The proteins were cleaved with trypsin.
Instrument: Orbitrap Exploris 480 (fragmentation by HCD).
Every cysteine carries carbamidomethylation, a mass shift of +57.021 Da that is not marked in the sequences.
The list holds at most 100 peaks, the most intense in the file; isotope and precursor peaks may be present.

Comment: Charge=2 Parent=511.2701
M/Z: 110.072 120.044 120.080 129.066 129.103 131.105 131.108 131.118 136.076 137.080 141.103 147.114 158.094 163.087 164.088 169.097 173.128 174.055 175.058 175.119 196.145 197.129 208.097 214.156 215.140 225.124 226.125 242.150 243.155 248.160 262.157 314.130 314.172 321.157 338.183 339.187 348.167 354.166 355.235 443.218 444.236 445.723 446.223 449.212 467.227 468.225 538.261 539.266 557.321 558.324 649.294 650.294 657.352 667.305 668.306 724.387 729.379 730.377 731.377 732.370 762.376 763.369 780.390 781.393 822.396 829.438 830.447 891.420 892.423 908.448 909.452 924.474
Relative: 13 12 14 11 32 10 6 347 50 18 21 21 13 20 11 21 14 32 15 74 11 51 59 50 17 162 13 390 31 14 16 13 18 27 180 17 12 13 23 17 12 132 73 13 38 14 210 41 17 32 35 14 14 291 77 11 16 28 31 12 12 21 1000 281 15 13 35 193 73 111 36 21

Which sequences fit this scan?
LQLEAEYR
Conf.: secure

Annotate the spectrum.
175.119 → y1
338.183 → y2
467.227 → y3
538.261 → y4
667.305 → y5
780.390 → y6
908.448 → y7
242.150 → b2
355.235 → b3
158.094 → y1-NH3
321.157 → y2-NH3
449.212 → y3-H2O
649.294 → y5-H2O
762.376 → y6-H2O
763.369 → y6-NH3
891.420 → y7-NH3
445.723 → y7-H2O 2+
225.124 → b2-NH3
214.156 → a2
314.172 → LEA internal
443.218 → LEAE internal
136.076 → immonium Y
226.125 → b2-NH3 isotope
243.155 → b2 isotope
339.187 → y2 isotope
446.223 → y7-H2O 2+ isotope
539.266 → y4 isotope
650.294 → y5-H2O isotope
668.306 → y5 isotope
781.393 → y6 isotope
892.423 → y7-NH3 isotope
909.452 → y7 isotope

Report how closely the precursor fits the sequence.
The calculated m/z is 511.2693, so the error is +1.6 ppm.

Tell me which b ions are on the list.
b2 and b3.

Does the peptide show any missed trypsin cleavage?
Missed cleavages: none.